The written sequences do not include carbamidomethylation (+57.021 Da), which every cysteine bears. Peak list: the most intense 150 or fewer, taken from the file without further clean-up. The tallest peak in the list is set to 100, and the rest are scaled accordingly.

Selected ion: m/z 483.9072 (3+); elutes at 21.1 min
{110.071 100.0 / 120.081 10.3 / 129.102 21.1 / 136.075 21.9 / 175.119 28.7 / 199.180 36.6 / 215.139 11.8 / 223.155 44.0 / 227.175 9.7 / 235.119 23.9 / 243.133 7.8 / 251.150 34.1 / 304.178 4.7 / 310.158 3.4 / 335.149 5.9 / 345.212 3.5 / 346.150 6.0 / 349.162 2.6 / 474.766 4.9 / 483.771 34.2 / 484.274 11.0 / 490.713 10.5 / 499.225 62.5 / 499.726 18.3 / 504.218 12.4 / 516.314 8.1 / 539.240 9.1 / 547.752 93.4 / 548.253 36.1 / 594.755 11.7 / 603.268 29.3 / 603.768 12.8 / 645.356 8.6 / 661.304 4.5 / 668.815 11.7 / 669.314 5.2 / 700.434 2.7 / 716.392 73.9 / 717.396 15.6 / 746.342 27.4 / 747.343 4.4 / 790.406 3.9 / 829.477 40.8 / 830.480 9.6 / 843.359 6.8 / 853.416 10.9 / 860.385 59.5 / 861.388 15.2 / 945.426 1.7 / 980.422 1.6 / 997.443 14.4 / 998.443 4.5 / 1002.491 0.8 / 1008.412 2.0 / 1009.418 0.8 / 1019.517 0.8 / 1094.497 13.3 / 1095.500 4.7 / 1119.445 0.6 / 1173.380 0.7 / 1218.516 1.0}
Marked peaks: {"175.119": "y1", "335.149": "y2", "746.342": "y4", "860.385": "y5", "997.443": "y6", "499.225": "y6^2+", "1094.497": "y7", "547.752": "y7^2+", "668.815": "y9^2+", "227.175": "b2", "843.359": "y5-NH3", "980.422": "y6-NH3", "490.713": "y6-NH3^2+", "539.240": "y7-NH3^2+", "603.268": "y8-H2O^2+", "199.180": "a2", "215.139": "int. LE-CO", "235.119": "int. PH", "243.133": "int. LE", "349.162": "int. PHN", "110.071": "imm(H)", "499.726": "y6^2+ M+1", "548.253": "y7^2+ M+1", "603.768": "y8-H2O^2+ M+1", "669.314": "y9^2+ M+1", "747.343": "y4 M+1", "861.388": "y5 M+1", "998.443": "y6 M+1", "1095.500": "y7 M+1"}
Possible peptides:
* ILEPHNGK[Biotin]CR | 0.85
Modifications: biotinylation on K8
Theoretical neutral mass: 1448.7017 Da
Error: -1.3 ppm
Bond coverage: 8 of 9
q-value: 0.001
Source protein: Tyrosine-protein phosphatase non-receptor type 1 (PTPN1, P18031)
Measured neutral mass: 1448.700 Da

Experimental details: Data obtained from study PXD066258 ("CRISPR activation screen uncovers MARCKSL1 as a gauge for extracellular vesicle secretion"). Species of origin: Homo sapiens. The digest was prepared with trypsin. Fragmentation method: HCD.